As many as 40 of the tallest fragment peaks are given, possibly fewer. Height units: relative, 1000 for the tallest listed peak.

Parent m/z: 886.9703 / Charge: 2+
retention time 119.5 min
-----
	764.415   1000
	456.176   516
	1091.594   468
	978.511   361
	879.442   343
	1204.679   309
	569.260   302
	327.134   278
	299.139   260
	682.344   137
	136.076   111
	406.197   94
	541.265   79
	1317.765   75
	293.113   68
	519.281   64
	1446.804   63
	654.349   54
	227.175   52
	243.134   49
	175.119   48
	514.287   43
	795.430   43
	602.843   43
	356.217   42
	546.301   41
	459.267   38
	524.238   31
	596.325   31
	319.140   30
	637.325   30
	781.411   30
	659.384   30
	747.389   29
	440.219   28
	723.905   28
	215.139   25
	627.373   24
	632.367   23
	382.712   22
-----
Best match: YYEIILVDPAHNAVR, 0.99
Modified residues: none | Molecular formula: C82H125N21O23 | Calculated monoisotopic mass: 1771.9257 Da
Peak annotations: 136.08 = imm(Y); 175.12 = y1; 215.14 = internal-EI-CO; 227.18 = internal-II; 243.13 = internal-EI; 293.11 = internal-YE; 299.14 = a2; 327.13 = b2; 356.22 = internal-EII; 382.71 = y7²⁺; 406.20 = internal-YEI; 456.18 = b3; 459.27 = y4; 519.28 = internal-YEII; 541.27 = a4; 546.30 = y10²⁺; 569.26 = b4; 596.33 = y5; 602.84 = y11²⁺; 654.35 = a5; 659.38 = y12²⁺; 682.34 = b5; 723.91 = y13²⁺; 747.39 = y7-NH3; 764.42 = y7; 795.43 = b6; 879.44 = y8; 978.51 = y9; 1091.59 = y10; 1204.68 = y11; 1317.77 = y12; 1446.80 = y13

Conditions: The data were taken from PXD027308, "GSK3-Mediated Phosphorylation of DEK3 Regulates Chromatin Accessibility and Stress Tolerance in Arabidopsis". Species of origin: Arabidopsis thaliana. Conditions of this sample: material: seedling nuclei; time: 10 days old; genotype: DEK3 T313A-GFP (phospho-null); treatment: GFP immunoprecipitation; extract: anti-GFP pull-down of cross-linked nuclear extract. Enzyme: trypsin. How were the spectra acquired? On Q Exactive, using HCD.